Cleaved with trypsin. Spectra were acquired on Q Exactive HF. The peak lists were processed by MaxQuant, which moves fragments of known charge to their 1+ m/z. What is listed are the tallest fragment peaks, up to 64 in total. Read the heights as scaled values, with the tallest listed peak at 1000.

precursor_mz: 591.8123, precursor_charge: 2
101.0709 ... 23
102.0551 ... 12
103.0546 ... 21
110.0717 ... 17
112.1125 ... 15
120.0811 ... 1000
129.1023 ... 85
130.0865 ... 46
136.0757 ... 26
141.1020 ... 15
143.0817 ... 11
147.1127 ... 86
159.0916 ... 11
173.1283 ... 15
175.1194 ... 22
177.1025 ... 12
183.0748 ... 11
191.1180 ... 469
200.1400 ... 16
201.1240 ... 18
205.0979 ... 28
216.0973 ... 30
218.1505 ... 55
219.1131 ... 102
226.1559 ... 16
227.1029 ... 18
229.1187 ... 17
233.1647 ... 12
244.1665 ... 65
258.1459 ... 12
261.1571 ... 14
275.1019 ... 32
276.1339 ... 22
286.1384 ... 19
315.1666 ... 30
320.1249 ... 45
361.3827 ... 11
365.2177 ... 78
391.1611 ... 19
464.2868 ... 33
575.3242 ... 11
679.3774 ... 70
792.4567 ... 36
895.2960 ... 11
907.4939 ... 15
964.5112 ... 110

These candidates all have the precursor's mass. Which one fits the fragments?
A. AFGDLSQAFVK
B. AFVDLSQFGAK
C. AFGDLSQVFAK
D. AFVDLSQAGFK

C - AFGDLSQVFAK. Match counts for b and y ions: 9 for A, 4 for B, 11 for C and 3 for D.

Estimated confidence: almost certain
Fragment ions:
120.0811 → imm. F
191.1180 → a2
964.5112 → y9
219.1131 → b2
147.1127 → y1
129.1023 → y1-H2O
365.2177 → y3
679.3774 → y6
218.1505 → y2
130.0865 → y1-NH3
320.1249 → int FGD
792.4567 → y7
464.2868 → y4
216.0973 → int SQ
315.1666 → int SQV
205.0979 → int FG
101.0709 → imm. Q
276.1339 → b3
391.1611 → b4
286.1384 → int GDL
201.1240 → y2-NH3
229.1187 → int DL
200.1400 → y2-H2O
907.4939 → y8
177.1025 → int FG-CO
575.3242 → y5-NH3